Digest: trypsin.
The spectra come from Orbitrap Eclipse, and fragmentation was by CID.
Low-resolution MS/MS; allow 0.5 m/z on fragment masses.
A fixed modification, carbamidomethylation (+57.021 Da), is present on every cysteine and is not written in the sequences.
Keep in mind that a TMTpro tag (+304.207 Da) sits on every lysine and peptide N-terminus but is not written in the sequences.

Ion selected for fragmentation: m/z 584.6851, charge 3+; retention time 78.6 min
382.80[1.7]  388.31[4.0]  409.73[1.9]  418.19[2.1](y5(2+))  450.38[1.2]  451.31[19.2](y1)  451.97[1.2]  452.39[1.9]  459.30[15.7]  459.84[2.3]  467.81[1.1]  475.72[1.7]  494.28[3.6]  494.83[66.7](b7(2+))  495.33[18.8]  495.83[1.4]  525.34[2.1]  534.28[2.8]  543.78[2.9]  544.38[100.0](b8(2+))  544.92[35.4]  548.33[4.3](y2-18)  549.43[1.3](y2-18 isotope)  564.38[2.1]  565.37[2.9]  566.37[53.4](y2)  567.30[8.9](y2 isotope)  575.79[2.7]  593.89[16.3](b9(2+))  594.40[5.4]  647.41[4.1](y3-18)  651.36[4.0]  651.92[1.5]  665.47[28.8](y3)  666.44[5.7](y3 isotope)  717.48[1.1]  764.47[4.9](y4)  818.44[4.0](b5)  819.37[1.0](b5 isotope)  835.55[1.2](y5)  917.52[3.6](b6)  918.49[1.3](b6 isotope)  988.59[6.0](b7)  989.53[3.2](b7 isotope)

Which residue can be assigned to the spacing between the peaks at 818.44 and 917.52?
The gap is 99.08, which matches valine (V), residue mass 99.07.

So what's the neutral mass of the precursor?
Applying (m/z − 1.00728) × 3 yields 1751.033 Da.

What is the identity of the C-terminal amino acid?
The residue is lysine (K).

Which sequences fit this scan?
EIDGVVAVVDK
Conf.: 99%
Close rivals: -

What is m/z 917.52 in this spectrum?
m/z 917.52: b6, the first 6 residues (EIDGVV), charge 1+.

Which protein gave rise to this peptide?
Inosine-5'-monophosphate dehydrogenase (KY5_7218, A0A291QL50), residues 205 to 215 (not unique: other genes encoding it, 1).